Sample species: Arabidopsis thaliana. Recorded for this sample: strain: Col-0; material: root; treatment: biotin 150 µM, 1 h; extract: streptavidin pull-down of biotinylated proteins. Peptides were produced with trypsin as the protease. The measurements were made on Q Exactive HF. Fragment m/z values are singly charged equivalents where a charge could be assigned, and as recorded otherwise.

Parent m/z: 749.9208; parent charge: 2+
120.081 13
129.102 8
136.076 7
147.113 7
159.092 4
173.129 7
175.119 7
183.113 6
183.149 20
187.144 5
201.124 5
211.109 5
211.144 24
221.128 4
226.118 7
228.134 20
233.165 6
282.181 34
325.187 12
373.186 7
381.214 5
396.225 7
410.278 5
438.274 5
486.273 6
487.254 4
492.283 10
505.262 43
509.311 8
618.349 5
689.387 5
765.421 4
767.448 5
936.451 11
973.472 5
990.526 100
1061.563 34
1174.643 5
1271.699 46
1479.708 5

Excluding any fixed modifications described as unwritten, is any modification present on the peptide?
No modifications to list.

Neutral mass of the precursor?
1497.827 Da, calculated as (m/z − 1.00728) × 2.

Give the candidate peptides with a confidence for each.
LNPLAPQFIPSSSK - confident, 99%

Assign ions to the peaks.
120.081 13 immonium F
129.102 8 y1-18
136.076 7 n/a
147.113 7 y1
159.092 4 n/a
173.129 7 n/a
175.119 7 n/a
183.113 6 n/a
183.149 20 int PL-28
187.144 5 n/a
201.124 5 n/a
211.109 5 b2-17
211.144 24 int PL
221.128 4 n/a
226.118 7 int PQ
228.134 20 b2
233.165 6 n/a
282.181 34 int PLA
325.187 12 b3
373.186 7 int PQF
381.214 5 n/a
396.225 7 int NPLA
410.278 5 a4
438.274 5 b4
486.273 6 int PQFI
487.254 4 y5-18
492.283 10 b5-17
505.262 43 y5
509.311 8 b5
618.349 5 y6
689.387 5 n/a
765.421 4 y7
767.448 5 n/a
936.451 11 n/a
973.472 5 n/a
990.526 100 y9
1061.563 34 y10
1174.643 5 y11
1271.699 46 y12
1479.708 5 n/a

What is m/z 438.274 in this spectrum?
The ion b4 gives the peak at m/z 438.274; it corresponds to the first 4 residues (LNPL), charge 1+.

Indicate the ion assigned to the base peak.
For m/z 990.526, the assignment is y9: the last 9 residues (PQFIPSSSK), charge 1+.